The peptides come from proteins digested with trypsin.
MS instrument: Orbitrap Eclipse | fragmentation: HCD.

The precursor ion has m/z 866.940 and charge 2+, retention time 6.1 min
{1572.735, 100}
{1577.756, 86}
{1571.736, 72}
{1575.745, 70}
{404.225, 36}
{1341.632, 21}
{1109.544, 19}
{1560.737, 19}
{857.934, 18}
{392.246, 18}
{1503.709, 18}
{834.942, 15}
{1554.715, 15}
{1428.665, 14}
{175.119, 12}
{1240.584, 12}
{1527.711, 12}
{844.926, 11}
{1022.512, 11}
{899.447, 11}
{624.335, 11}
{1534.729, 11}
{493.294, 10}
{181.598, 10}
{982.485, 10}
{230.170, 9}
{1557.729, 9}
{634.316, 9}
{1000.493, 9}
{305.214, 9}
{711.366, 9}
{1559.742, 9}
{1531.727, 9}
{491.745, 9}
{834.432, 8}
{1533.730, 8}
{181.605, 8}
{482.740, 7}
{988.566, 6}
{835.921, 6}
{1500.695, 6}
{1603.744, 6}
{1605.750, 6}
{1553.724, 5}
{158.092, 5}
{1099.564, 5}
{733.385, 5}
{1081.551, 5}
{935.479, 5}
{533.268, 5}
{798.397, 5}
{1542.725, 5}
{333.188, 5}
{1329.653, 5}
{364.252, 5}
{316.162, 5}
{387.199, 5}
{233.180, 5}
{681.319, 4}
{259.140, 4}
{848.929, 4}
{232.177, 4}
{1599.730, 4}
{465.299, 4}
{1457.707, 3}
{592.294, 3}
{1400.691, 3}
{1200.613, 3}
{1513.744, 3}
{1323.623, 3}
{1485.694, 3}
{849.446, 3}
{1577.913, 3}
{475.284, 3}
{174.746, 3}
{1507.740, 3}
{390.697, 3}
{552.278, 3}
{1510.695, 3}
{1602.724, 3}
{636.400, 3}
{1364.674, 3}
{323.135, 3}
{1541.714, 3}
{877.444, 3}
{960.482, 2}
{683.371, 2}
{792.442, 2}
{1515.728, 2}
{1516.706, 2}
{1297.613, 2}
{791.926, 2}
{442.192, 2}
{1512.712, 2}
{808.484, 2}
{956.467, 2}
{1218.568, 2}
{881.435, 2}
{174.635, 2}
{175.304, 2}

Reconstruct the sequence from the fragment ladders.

With a charge of 2+, the precursor at m/z 866.940 amounts to 1731.865 Da as a neutral molecule.

From a start of water plus a proton (19.018), the y ions read from the C-terminal end:
y1 175.119: +156.101 = R
y3 333.188: +158.069 = maybe A + S, or G + T; order not shown
y4 404.225: +71.037 = A
y5 533.268: +129.043 = E
y6 634.316: +101.048 = T
y7 733.385: +99.069 = V
y8 834.432: +101.047 = T
y9 935.479: +101.047 = T
y10 1022.512: +87.033 = S
y11 1109.544: +87.032 = S
y12 1240.584: +131.040 = M
y13 1341.632: +101.048 = T
From the last y ion up to MH+: 391.24 = S with the terminal +304.21

b ladder, read from the N-terminal end, beginning with a proton (1.007):
b1 392.246: +391.239 = S with the terminal +304.21
b2 493.294: +101.048 = T
b3 624.335: +131.041 = M
b4 711.366: +87.031 = S
b5 798.397: +87.031 = S
b6 899.447: +101.050 = T
b7 1000.493: +101.046 = T
b8 1099.564: +99.071 = V
b9 1200.613: +101.049 = T
b10 1329.653: +129.040 = E
b11 1400.691: +71.038 = A
b12 1457.707: +57.016 = G
The whole peptide (MH+ - H2O) lies 257.16 above the last b ion, matching maybe R + T; order not shown

Between the cleavages of b 1457.707 and y 175.119, by the precursor mass: 101.05 = T

Matched to [TMTpro]-STMSSTTVTEAGTR, 1731.863 Da calc.

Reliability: 0.99
Labelled peaks: {"158.092": "y1-NH3+", "175.119": "y1+", "259.140": "y2-NH3+", "305.214": "whole tag", "316.162": "y3-NH3+", "333.188": "y3+", "364.252": "a1+", "387.199": "y4-NH3+", "392.246": "b1+", "404.225": "y4+", "465.299": "a2+", "475.284": "b2-H2O+", "493.294": "b2+", "533.268": "y5+", "624.335": "b3+", "634.316": "y6+", "683.371": "a4+", "711.366": "b4+", "733.385": "y7+", "798.397": "b5+", "834.432": "y8+", "857.934": "prec-H2O++", "881.435": "b6-H2O+", "899.447": "b6+", "935.479": "y9+", "982.485": "b7-H2O+", "1000.493": "b7+", "1022.512": "y10+", "1081.551": "b8-H2O+", "1099.564": "b8+", "1109.544": "y11+", "1200.613": "b9+", "1240.584": "y12+", "1323.623": "y13-H2O+", "1329.653": "b10+", "1341.632": "y13+", "1400.691": "b11+", "1457.707": "b12+"}